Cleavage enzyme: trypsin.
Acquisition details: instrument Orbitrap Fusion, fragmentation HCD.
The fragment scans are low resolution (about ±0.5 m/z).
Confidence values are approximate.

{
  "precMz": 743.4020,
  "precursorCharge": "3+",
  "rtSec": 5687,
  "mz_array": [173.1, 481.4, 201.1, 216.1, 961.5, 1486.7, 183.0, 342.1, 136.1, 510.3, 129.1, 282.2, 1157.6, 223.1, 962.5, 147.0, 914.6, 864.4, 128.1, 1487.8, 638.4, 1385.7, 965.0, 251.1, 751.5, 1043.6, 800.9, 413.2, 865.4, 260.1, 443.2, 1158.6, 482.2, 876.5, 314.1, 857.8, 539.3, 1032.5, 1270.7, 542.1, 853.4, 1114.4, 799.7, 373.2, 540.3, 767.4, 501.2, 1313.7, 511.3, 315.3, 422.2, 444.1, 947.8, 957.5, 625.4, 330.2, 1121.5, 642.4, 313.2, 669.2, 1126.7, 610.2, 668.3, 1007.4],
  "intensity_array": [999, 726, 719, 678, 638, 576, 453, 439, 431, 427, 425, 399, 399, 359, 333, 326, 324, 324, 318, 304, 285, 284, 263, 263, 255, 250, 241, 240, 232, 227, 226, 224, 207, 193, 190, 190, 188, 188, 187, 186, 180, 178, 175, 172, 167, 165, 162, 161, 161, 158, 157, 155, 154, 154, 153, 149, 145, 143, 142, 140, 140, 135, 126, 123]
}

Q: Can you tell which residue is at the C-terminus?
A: K (lysine).

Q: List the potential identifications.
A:
  VTVNTNITDLNEYLQHILK 99%

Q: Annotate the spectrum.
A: {"147.0": "y1+", "260.1": "y2+", "373.2": "y3+", "510.3": "y4+", "638.4": "y5+", "751.5": "y6+", "914.6": "y7+", "1043.6": "y8+", "1157.6": "y9+", "1270.7": "y10+", "1385.7": "y11+", "1486.7": "y12+", "800.9": "y13++", "857.8": "y14++", "965.0": "y16++", "201.1": "b2+", "422.2": "b8++", "129.1": "y1-H2O+", "183.0": "b2-H2O+", "282.2": "b3-H2O+", "1032.5": "b18-H2O++", "173.1": "a2+", "136.1": "imm Y", "511.3": "y4+ iso1", "1158.6": "y9+ iso1", "1487.8": "y12+ iso1"}

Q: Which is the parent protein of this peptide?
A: Coatomer subunit beta (copb1.L, Q6GNR5), residues 860 to 878; it is shared, with other genes numbering 1.

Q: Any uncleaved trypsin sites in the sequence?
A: Count: 0.